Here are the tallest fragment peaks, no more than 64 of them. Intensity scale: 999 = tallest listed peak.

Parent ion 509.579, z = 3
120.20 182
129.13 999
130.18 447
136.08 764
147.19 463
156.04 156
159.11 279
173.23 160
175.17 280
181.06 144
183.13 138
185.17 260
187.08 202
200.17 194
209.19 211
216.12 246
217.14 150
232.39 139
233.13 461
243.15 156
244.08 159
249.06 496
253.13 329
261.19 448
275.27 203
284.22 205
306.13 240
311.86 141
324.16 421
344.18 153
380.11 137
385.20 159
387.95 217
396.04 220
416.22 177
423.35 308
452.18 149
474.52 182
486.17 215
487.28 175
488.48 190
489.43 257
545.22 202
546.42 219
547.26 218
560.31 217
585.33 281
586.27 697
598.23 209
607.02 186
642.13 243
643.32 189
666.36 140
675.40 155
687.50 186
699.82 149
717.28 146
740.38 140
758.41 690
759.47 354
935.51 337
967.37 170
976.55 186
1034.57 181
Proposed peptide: GAADHVDSVDHYLK
Estimated confidence: 99%
Mods: none
Ion assignments:
147.19  y1
423.35  y3
560.31  y4
675.40  y5
387.95  y6++
976.55  y8
607.02  y10++
699.82  y12++
129.13  b2
200.17  b3
452.18  b5
666.36  b7
967.37  b10
136.08  imm(Y)

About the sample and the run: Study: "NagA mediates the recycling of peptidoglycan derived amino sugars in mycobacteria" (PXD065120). The biological material was derived from Mycolicibacterium smegmatis. The sample: material: whole cells; medium: Middlebrook 7H9; time: mid-exponential phase (OD600 0.8); genotype: wild type. The sample was digested using trypsin. Run on Orbitrap Fusion. MS2 resolution: low (0.5 m/z tolerance).